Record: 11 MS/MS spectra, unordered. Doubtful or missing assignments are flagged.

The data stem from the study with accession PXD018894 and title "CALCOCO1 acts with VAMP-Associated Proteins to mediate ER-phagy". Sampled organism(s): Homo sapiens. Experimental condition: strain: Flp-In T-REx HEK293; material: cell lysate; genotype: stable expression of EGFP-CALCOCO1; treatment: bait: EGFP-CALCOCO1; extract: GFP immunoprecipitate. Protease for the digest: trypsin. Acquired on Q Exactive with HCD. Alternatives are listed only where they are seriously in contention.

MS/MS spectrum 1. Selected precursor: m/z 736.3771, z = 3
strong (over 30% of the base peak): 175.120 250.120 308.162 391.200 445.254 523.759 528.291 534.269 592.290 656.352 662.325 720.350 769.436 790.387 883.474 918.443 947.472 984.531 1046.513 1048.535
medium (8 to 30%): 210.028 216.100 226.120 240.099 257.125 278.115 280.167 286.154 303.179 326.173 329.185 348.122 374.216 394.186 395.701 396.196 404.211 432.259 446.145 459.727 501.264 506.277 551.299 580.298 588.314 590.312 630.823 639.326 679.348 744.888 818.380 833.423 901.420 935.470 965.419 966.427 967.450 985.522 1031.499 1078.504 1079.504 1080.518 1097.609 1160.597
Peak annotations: y(1) (175.120), int. TN (216.100), int. QQ (257.125), y(2)-NH3 (286.154), y(2) (303.179), b(3)-H2O (308.162), b(3) (326.173), int. LTN (329.185), y(3) (374.216), int. HQQ (394.186), b(7)²⁺ (395.701), y(4) (445.254), b(8)²⁺ (459.727), a(5) (506.277), b(9)²⁺ (523.759), y(5)-CH4SO (528.291), b(5) (534.269), b(10)²⁺ (580.298), y(5) (592.290), b(11)²⁺ (630.823), y(6)-CH4SO (656.352), b(6) (662.325), y(6) (720.350), y(7)-CH4SO (769.436), b(7) (790.387), y(8)-CH4SO (883.474), b(8)-NH3 (901.420), b(8) (918.443), y(8) (947.472), y(9)-CH4SO (984.531), y(9)-NH3 (1031.499), b(9) (1046.513), y(9) (1048.535), y(10)-CH4SO (1097.609)
Sequence: (-17.03)-QTIAHQQQQLTNLQM(+15.99)AAQR
Probability correct: 0.99
Chemical formula: C91H151N31O31S
Calculated monoisotopic mass: 2206.0913 Da
Cleavages seen: 14 of 18
Organism: Homo sapiens

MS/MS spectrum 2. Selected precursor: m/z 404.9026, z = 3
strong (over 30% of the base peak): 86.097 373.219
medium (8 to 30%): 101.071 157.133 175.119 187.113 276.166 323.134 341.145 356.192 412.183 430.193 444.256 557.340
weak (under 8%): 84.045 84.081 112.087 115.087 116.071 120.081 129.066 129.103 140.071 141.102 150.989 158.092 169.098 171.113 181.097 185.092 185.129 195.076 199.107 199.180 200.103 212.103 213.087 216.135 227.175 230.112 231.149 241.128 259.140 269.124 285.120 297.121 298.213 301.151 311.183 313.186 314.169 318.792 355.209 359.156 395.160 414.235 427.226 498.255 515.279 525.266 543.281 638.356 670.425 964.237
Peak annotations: imm(E-H2O) (84.045), imm(L/I) (86.097), imm(Q) (101.071), imm(R-NH3) (112.087), int. AP-CO (141.102), int. AL-CO (157.133), y(1)-NH3 (158.092), int. AP (169.098), int. PT-CO (171.113), y(1) (175.119), int. PT-H2O (181.097), int. AL (185.129), y(3)²⁺ (187.113), int. PT (199.107), int. LI-CO (199.180), int. QA (200.103), int. TQ-H2O (212.103), b(2)-H2O (213.087), int. LI (227.175), int. TQ (230.112), y(2)-NH3 (259.140), y(2) (276.166), int. ALI (298.213), int. TQA (301.151), int. QAL (313.186), b(3)-H2O (341.145), y(3)-H2O (355.209), y(3)-NH3 (356.192), b(3) (359.156), y(3) (373.219), b(4)-H2O (412.183), int. TQAL (414.235), y(4)-NH3 (427.226), b(4) (430.193), y(4) (444.256), a(5) (515.279), b(5)-H2O (525.266), b(5) (543.281), y(5) (557.340), b(6)-H2O (638.356), y(6) (670.425)
Sequence: ETQALILAPTR
Probability correct: 0.99
Chemical formula: C53H93N15O17
Calculated monoisotopic mass: 1211.6874 Da
Cleavages seen: 8 of 10
Organism: Homo sapiens

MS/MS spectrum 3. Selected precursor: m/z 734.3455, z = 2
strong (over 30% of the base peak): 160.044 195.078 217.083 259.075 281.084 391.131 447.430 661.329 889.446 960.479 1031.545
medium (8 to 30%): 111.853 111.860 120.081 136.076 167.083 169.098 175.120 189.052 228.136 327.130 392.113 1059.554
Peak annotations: imm(F) (120.081), y(2)-CH4SO (217.083), int. VQ (228.136), y(2) (281.084), y(3)-H2O (391.131), y(3)-NH3 (392.113), b(5) (661.329), b(7) (889.446), b(8) (960.479), b(9) (1059.554)
Sequence: RFLDELDAVQM(+15.99)D
Probability correct: 0.90
Chemical formula: C62H98N16O23S
Calculated monoisotopic mass: 1466.6711 Da
Cleavages seen: 5 of 11
Organism: Homo sapiens

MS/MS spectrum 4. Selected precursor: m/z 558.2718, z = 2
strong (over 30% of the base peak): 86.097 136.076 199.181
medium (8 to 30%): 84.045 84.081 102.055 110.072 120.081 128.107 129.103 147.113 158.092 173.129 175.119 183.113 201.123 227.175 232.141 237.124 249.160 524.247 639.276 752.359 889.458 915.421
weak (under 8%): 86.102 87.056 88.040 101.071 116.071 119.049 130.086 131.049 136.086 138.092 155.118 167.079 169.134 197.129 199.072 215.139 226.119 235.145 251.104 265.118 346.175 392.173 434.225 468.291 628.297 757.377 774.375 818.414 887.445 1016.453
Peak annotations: imm(E-H2O) (84.045), imm(L/I) (86.097), imm(D) (88.040), imm(E) (102.055), imm(Y) (136.076), y(1)-NH3 (158.092), a(2) (173.129), y(1) (175.119), b(2)-H2O (183.113), b(2) (201.123), y(2) (232.141), int. TY-CO (237.124), int. TY (265.118), b(3)-H2O (346.175), y(4) (524.247), y(5) (639.276), y(6) (752.359), y(7) (915.421)
Sequence: VTYIDYEGR
Probability correct: 0.99
Chemical formula: C50H74N12O17
Calculated monoisotopic mass: 1114.5295 Da
Cleavages seen: 6 of 8
Organism: Homo sapiens

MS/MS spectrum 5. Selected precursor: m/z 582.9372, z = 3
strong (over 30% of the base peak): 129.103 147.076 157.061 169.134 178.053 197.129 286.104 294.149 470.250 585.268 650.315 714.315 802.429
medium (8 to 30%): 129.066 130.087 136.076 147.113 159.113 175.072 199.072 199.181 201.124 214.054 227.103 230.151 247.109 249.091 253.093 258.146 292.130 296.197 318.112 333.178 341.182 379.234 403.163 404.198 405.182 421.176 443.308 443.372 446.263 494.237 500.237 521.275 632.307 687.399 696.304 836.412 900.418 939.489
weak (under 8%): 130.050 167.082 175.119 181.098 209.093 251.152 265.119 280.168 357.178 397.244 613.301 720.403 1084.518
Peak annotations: y(1)-H2O (129.103), y(1)-NH3 (130.087), imm(Y) (136.076), a(2) (147.076), y(1) (147.113), b(2)-H2O (157.061), b(2) (175.072), y(2)-CH4SO (230.151), b(3)-H2O (286.104), y(2) (294.149), int. PVV (296.197), int. PVVT (397.244), int. EYQ-H2O (403.163), y(3)-H2O (404.198), y(3)-NH3 (405.182), int. EYQ (421.176), b(5) (500.237), y(4)-CH4SO (521.275), y(4) (585.268), y(5)-CH4SO (650.315), y(5)-H2O (696.304), y(5) (714.315), y(7)-CH4SO (836.412), y(7) (900.418)
Sequence: SSEPVVTM(+15.99)SVEYQM(+15.99)K
Probability correct: 0.99
Chemical formula: C73H119N17O28S2
Calculated monoisotopic mass: 1745.7852 Da
Cleavages seen: 7 of 14
Organism: Homo sapiens

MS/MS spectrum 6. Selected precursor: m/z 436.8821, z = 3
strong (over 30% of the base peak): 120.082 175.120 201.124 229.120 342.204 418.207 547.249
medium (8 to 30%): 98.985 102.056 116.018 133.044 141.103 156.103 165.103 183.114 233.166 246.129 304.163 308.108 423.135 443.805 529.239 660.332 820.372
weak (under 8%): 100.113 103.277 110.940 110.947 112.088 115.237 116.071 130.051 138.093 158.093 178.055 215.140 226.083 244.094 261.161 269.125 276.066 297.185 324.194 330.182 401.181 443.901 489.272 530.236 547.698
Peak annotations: imm(E) (102.056), imm(R-NH3) (112.088), imm(F) (120.082), imm(C(cam)) (133.044), y(1)-NH3 (158.093), y(1) (175.120), a(2) (201.124), int. EN-H2O (226.083), b(2) (229.120), int. IF-CO (233.166), int. EN (244.094), int. IF (261.161), y(2) (304.163), int. FC(+57.02) (308.108), b(3)-H2O (324.194), b(3) (342.204), y(3)-NH3 (401.181), y(3) (418.207), b(4) (489.272), y(4)-H2O (529.239), y(4) (547.249), y(5) (660.332), y(6) (820.372)
Sequence: DLIFC(+57.02)LENER
Probability correct: 0.99
Chemical formula: C56H89N15O19S
Calculated monoisotopic mass: 1307.6180 Da
Cleavages seen: 8 of 9
Organism: Homo sapiens

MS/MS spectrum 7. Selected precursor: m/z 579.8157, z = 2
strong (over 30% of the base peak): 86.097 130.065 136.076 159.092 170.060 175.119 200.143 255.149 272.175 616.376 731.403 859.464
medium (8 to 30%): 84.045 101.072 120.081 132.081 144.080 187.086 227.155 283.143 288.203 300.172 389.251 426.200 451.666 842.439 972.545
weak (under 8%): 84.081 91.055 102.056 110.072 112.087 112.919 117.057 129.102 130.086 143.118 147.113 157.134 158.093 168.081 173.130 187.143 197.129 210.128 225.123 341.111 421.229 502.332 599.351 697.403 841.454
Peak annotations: imm(Q-NH3) (84.045), imm(L/I) (86.097), imm(Q) (101.072), imm(R-NH3) (112.087), y(1)-NH3 (158.093), imm(W) (159.092), y(1) (175.119), a(2) (272.175), y(2) (288.203), b(2) (300.172), y(3) (389.251), y(7)-H2O²⁺ (421.229), y(4) (502.332), y(5)-NH3 (599.351), y(5) (616.376), y(6) (731.403), y(7)-H2O (841.454), y(7)-NH3 (842.439), y(7) (859.464), y(8) (972.545)
Sequence: WLQDNLTLR
Probability correct: 0.99
Chemical formula: C52H83N15O15
Calculated monoisotopic mass: 1157.6193 Da
Cleavages seen: 8 of 8
Organism: Homo sapiens

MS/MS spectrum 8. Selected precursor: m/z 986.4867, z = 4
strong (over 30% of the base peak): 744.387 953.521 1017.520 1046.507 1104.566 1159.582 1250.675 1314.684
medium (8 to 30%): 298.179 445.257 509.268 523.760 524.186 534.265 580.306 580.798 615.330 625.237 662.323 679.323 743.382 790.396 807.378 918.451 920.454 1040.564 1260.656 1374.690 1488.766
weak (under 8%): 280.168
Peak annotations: int. PLS-H2O (280.168), int. PLS (298.179), y(4) (445.257), y(9)²⁺ (509.268), b(9)-NH3²⁺ (523.760), b(5)-NH3 (534.265), b(10)-NH3²⁺ (580.306), b(6)-NH3 (662.323), y(6) (679.323), y(7)-CH4SO (743.382), b(13)-NH3²⁺ (744.387), b(7)-NH3 (790.396), y(7) (807.378), b(8)-NH3 (918.451), y(8) (920.454), y(9)-CH4SO (953.521), y(9) (1017.520), b(9)-NH3 (1046.507), y(10) (1104.566), b(10)-NH3 (1159.582), b(11)-NH3 (1260.656), y(12) (1314.684), b(12)-NH3 (1374.690)
Sequence: QTIAHQQQQLTNLQM(+15.99)AAVTMGFGDPLSPLQSM(+15.99)AAQR
Probability correct: 0.30
Close rivals: QTIAHQQQQLTNLQMAAVTM(+15.99)GFGDPLSPLQSM(+15.99)AAQR (prob. 0.30)
The peaks do not settle the modification site.

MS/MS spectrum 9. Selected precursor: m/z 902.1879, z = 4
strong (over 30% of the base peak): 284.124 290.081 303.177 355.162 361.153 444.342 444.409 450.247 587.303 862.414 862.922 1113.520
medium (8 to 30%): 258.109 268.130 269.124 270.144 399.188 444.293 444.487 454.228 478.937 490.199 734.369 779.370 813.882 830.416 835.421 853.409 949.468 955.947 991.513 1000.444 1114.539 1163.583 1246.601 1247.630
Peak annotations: int. GEA (258.109), int. EPG (284.124), int. C(+57.02)E (290.081), y(3) (303.177), int. PGEA (355.162), b(3) (361.153), y(4) (450.247), int. PGEAV (454.228), b(4) (490.199), y(5) (587.303), y(6) (734.369), y(14)²⁺ (813.882), y(15)-CH4SO²⁺ (830.416), y(7) (835.421), y(15)-H2O²⁺ (853.409), y(15)²⁺ (862.414), y(15)²⁺ iso1 (862.922), y(8) (949.468), b(10) (1000.444), b(11) (1113.520), y(10) (1163.583)
Sequence: SLC(+57.02)EPGEAVGLLAAQSIGEPSTQM(+15.99)TLNTFHFAGR
Probability correct: 0.90
Chemical formula: C155H245N43O52S2
Calculated monoisotopic mass: 3604.7290 Da
Cleavages seen: 13 of 33
Organism: Homo sapiens

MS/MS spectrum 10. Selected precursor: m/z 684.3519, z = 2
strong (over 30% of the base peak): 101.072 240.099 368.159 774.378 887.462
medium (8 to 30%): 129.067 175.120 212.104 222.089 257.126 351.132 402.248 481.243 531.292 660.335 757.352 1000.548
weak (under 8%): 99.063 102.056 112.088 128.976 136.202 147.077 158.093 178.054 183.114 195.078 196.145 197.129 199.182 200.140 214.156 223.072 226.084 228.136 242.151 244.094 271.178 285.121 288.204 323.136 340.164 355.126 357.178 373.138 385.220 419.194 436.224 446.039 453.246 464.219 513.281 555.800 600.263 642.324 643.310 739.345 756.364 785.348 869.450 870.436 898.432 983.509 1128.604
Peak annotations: imm(Q) (101.072), imm(E) (102.056), imm(R-NH3) (112.088), y(1)-NH3 (158.093), y(1) (175.120), int. LN-CO (200.140), a(2) (212.104), int. QL-CO (214.156), b(2)-H2O (222.089), b(2)-NH3 (223.072), int. NE-H2O (226.084), int. LN (228.136), b(2) (240.099), int. QL (242.151), int. NE (244.094), int. QQ (257.126), y(2)-NH3 (271.178), y(2) (288.204), a(3) (340.164), b(3)-NH3 (351.132), int. NEE-H2O (355.126), int. LNE (357.178), b(3) (368.159), int. NEE (373.138), y(3)-NH3 (385.220), y(3) (402.248), a(4) (453.246), b(4)-NH3 (464.219), b(4) (481.243), y(4)-H2O (513.281), y(4) (531.292), y(9)-H2O²⁺ (555.800), y(5)-H2O (642.324), y(5)-NH3 (643.310), y(5) (660.335), y(6)-H2O (756.364), y(6)-NH3 (757.352), y(6) (774.378), y(7)-H2O (869.450), y(7)-NH3 (870.436), y(7) (887.462), y(8) (1000.548), y(9) (1128.604)
Sequence: (-17.03)-QQQLLNEENLR
Probability correct: 0.99
Chemical formula: C57H94N18O21
Calculated monoisotopic mass: 1366.6841 Da
Cleavages seen: 9 of 10

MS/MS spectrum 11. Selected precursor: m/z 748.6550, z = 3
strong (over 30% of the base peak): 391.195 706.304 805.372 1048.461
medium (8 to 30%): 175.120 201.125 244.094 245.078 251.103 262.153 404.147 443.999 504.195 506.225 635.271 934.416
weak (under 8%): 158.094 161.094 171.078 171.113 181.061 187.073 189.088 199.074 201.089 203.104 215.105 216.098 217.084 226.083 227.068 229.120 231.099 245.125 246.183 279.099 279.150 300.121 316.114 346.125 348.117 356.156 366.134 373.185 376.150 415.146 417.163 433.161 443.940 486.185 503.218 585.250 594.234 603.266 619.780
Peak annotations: y(1)-NH3 (158.094), a(2) (161.094), b(2)-H2O (171.078), int. AV (171.113), y(1) (175.120), int. DA (187.073), b(2) (189.088), int. ES-H2O (199.074), int. AE (201.089), int. DI-CO (201.125), int. TE-CO (203.104), int. VD (215.105), int. NE-CO (216.098), int. ES (217.084), int. NE-H2O (226.083), int. ED-H2O (227.068), int. DI (229.120), int. TE (231.099), int. NE (244.094), int. ED (245.078), y(2)-NH3 (245.125), int. YS (251.103), y(2) (262.153), int. DY (279.099), b(3)-H2O (300.121), int. EDA (316.114), int. TED (346.125), int. DYS (366.134), y(3)-H2O (373.185), y(3) (391.195), b(4)-H2O (415.146), int. TEDA (417.163), b(4) (433.161), b(5)-H2O (486.185), b(5) (504.195), y(4) (506.225), b(6)-H2O (585.250), b(6) (603.266), y(5) (635.271), y(6) (706.304), y(7) (805.372), y(8) (934.416), y(9) (1048.461)
Sequence: STEDAVDYSDINEVAEDESR
Probability correct: 0.99
Chemical formula: C90H138N24O43
Calculated monoisotopic mass: 2242.9350 Da
Cleavages seen: 13 of 19
Organism: Homo sapiens